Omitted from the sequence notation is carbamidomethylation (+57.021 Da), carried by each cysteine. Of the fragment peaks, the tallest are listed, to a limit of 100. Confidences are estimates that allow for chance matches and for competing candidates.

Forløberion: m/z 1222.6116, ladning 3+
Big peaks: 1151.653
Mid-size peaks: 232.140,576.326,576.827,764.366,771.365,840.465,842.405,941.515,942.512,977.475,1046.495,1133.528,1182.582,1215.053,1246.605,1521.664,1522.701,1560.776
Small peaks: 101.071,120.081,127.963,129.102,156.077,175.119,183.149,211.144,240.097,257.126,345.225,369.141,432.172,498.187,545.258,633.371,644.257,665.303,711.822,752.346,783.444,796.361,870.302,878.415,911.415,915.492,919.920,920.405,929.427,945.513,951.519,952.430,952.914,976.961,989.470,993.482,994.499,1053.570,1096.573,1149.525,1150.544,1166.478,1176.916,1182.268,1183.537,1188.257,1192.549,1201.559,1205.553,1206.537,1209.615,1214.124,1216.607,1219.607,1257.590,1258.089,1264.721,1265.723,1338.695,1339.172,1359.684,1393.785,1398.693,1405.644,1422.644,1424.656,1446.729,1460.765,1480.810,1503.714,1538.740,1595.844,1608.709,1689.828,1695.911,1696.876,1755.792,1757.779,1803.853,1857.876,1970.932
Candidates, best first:
  HAGDLGNVNVGDDGTVSFTITDSQ[+0.9840]IPLTGPNNIIGR (good)
Elemental formula: C156H249N45O57 | Theoretical neutral mass: 3664.7969 Da | Explained intensity: 51% | Bonds covered: 22 of 35 | Neutral mass: 3664.813 Da
Annotation:
ion	m/z
immonium F	120.081
y1	175.119
internal IP-CO	183.149
internal IP	211.144
y2	232.140
y3	345.225
y11++	576.326
y11++ 13C	576.827
b7	665.303
b15++	711.822
b16-H2O++	752.346
b8	764.366
y7	783.444
b17-NH3++	796.361
y8	840.465
b9	878.415
b19-H2O++	919.920
b19-NH3++	920.405
y9	941.515
y9 13C	942.512
b20-NH3++	976.961
b10	977.475
b12	1149.525
y11	1151.653
y35+++	1176.916
b24-H2O++	1192.549
b24++	1201.559
parent-H2O+++	1216.607
b25++	1258.089
y12	1264.721
y12 13C	1265.723
y13	1393.785
b15	1422.644
y14	1480.810
b16	1521.664
b31-H2O++	1538.740
y15	1595.844
b17	1608.709
y16	1696.876
b18	1755.792

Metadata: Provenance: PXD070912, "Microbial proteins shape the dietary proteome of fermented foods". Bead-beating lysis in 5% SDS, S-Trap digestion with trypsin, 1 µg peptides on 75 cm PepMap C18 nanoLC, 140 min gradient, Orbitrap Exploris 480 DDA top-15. Sample conditions: material: tempeh; extract: SDS lysate, S-Trap tryptic peptides. Enzymatic digestion was performed using trypsin. MS/MS on Orbitrap Exploris 480, fragmentation by HCD.